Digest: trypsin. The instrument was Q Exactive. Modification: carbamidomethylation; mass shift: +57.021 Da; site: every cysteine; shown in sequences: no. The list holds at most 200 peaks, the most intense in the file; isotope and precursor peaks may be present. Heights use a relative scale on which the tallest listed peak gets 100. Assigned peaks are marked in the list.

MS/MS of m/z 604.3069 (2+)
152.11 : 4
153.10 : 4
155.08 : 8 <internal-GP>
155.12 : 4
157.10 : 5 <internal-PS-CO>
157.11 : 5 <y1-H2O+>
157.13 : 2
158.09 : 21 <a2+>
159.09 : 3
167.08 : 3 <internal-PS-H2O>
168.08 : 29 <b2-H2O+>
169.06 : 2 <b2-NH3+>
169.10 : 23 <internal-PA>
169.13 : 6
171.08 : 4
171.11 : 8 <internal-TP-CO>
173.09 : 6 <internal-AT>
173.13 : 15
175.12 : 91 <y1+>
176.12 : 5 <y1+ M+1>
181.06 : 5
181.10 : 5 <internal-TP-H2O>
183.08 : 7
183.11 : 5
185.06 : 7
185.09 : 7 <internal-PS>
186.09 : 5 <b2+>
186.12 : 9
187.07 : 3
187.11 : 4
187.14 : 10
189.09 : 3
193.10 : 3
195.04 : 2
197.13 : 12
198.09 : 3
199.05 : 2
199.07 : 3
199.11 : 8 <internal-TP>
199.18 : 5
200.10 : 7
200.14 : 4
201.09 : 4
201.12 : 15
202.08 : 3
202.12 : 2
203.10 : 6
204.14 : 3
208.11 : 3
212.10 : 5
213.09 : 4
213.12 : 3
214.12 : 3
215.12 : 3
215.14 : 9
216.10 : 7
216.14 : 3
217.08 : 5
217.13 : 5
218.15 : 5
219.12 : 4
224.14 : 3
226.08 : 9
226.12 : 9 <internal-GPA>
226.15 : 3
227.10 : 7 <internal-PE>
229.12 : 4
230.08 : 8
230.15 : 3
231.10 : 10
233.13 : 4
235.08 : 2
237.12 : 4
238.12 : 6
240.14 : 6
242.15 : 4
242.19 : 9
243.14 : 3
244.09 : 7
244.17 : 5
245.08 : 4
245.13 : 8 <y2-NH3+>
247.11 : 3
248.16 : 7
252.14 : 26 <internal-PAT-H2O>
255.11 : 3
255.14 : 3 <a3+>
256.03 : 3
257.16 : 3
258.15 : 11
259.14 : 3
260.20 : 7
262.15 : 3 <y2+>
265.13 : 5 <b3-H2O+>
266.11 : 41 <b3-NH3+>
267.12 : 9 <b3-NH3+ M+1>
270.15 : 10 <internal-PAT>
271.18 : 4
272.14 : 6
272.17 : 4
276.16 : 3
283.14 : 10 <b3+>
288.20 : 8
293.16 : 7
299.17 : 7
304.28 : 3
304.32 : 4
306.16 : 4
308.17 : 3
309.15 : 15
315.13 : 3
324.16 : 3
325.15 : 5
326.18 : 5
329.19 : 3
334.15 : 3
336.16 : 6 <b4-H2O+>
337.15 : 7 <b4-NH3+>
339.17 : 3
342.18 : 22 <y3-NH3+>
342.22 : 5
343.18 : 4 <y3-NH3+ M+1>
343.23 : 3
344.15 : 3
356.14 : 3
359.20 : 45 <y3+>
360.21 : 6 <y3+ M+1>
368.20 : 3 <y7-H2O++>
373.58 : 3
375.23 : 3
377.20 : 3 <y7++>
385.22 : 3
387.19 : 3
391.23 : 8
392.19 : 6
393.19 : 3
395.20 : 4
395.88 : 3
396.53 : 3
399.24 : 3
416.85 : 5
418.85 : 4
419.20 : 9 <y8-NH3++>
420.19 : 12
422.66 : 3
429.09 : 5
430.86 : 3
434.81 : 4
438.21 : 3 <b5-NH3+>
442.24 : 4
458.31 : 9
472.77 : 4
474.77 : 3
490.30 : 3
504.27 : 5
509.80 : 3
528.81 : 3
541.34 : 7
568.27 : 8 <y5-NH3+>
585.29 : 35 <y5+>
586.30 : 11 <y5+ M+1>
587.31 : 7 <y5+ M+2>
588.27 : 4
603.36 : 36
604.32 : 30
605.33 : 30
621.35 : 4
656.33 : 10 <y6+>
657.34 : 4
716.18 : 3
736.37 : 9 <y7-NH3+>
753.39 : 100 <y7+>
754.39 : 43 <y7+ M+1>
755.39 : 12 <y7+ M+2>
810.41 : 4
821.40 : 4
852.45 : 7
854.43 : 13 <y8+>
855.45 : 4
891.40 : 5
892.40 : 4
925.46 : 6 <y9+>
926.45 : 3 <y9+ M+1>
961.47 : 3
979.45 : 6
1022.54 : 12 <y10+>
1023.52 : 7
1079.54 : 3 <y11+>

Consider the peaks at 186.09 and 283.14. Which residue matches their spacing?
The match is proline (P): gap 97.05, residue mass 97.05.

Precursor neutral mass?
Computed: 1206.599 Da. Method: (m/z − 1.00728) × 2.

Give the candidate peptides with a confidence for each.
QGPATPAPEPSR, probability 0.99